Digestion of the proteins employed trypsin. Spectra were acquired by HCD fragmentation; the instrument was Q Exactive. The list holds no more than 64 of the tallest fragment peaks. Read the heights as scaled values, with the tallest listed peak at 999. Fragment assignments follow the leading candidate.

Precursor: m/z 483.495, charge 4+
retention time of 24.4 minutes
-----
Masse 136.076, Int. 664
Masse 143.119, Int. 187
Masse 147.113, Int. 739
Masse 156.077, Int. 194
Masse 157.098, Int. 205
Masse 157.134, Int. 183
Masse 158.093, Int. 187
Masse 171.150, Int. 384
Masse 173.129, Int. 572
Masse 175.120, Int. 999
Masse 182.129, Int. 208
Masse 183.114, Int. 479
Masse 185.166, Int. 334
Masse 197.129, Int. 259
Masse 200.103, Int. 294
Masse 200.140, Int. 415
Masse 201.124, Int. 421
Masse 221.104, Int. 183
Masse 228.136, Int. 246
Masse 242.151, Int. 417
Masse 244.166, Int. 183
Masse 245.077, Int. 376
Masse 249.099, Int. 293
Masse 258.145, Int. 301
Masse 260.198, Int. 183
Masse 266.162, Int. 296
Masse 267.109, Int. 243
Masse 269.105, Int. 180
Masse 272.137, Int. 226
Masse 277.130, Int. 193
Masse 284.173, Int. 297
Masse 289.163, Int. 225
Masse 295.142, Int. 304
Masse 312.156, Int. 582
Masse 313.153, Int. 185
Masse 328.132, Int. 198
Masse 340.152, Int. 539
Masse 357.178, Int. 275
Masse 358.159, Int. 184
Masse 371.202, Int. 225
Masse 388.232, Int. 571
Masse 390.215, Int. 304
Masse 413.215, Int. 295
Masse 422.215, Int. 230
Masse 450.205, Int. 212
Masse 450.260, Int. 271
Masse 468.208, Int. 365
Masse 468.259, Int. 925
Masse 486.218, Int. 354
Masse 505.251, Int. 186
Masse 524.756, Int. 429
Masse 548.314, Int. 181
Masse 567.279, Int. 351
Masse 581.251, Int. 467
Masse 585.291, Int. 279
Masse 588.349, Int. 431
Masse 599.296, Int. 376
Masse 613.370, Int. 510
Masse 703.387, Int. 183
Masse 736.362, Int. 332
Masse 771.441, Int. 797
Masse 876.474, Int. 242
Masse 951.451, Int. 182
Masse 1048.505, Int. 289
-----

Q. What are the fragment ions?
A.
* 147.113 = y1
* 284.173 = y2
* 371.202 = y3
* 468.259 = y4
* 599.296 = y5
* 736.362 = y6
* 951.451 = y8
* 1048.505 = y9
* 524.756 = y9++
* 245.077 = b2
* 358.159 = b3
* 486.218 = b4
* 585.291 = b5
* 266.162 = y2-H2O
* 340.152 = b3-H2O
* 468.208 = b4-H2O
* 567.279 = b5-H2O
* 295.142 = internal PSQ-H2O
* 313.153 = internal PSQ
* 357.178 = internal DIQ
* 581.251 = internal PSQHM

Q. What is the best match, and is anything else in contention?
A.
  EDIQVAQVPSQHMPSHK: confident, 99%

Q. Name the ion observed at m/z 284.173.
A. Identity of m/z 284.173: y2 - the last 2 residues (HK), charge 1+.